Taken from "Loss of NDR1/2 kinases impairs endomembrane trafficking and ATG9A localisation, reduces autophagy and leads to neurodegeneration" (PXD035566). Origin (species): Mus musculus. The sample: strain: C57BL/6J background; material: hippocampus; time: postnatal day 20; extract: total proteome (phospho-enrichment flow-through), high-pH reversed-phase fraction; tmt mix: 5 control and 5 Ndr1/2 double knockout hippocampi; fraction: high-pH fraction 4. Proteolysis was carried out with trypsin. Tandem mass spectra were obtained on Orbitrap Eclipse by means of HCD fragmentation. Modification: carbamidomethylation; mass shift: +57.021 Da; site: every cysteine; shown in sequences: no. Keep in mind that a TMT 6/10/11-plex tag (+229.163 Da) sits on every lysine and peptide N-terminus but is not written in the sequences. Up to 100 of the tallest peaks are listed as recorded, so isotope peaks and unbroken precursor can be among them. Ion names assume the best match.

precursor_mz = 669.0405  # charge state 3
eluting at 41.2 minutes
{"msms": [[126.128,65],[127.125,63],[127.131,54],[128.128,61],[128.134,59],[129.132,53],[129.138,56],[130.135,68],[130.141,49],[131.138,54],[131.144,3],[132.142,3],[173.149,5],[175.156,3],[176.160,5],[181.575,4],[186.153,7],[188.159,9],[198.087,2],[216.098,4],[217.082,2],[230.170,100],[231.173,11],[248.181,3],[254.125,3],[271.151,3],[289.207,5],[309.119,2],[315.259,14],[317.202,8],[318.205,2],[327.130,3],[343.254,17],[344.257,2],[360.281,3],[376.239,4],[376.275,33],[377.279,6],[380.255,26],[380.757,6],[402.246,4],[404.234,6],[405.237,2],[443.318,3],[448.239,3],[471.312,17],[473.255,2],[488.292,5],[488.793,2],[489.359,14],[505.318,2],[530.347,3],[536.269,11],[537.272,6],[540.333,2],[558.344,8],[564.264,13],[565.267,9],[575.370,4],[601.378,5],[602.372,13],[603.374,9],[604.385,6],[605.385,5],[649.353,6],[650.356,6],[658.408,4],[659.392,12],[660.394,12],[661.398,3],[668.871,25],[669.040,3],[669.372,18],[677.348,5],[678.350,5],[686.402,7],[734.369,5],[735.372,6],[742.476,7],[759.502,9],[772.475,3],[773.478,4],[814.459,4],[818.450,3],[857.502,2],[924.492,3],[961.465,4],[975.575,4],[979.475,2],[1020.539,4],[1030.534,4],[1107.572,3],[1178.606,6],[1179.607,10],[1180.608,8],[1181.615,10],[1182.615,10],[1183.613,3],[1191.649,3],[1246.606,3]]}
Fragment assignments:
y_1: 376.275
y_2: 489.359
y_5: 759.502
y_5(2+): 380.255
y_7: 975.575
y_7(2+): 488.292
y_9: 1191.649
b_1: 343.254
b_2: 471.312
b_3: 558.344
b_4: 686.402
b_5: 814.459
b_7: 1030.534
b_9: 1246.606
y_5-17: 742.476
y_6-17: 857.502
b_3-18: 540.333
a_1: 315.259
a_2: 443.318
a_3: 530.347
a_4: 658.408
precursor(3+): 669.040
int. GGR: 271.151
tag ion: 230.170
reporter: 126.128
reporter: 127.125
reporter: 127.131
reporter: 128.128
reporter: 128.134
reporter: 129.132
reporter: 129.138
reporter: 130.135
reporter: 130.141
reporter: 131.138
reporter: 131.144
reporter M+1: 132.142
tag ion M+1: 231.173
b_1 M+1: 344.257
y_1 M+1: 377.279
y_5(2+) M+1: 380.757
y_7(2+) M+1: 488.793
Match: LQSQQTDTDGGRLK (99%)
Modified residues: only the fixed ones | Chemical formula: C78[13C]8H147N23[15N]2O29 | Theoretical neutral mass: 2004.1006 Da | Error: -0.4 ppm | Cleavages seen: 9 of 13 | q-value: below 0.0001 | Protein match: WD repeat-containing protein 44 (Wdr44, Q6NVE8) | Protein positions: 411-424 | Protein's organism: Mus musculus | Neutral mass: 2004.100 Da | Stretches of unproven order: T6-D7, T8-D9, G10-R12
Probably mixed in: SSCLGPEK/2 at m/z 668.37, with b_2 404.234, y_2 505.318, b_3 564.264, y_3 602.372, y_4 659.392, b_4 677.348, b_5 734.369, y_5 772.475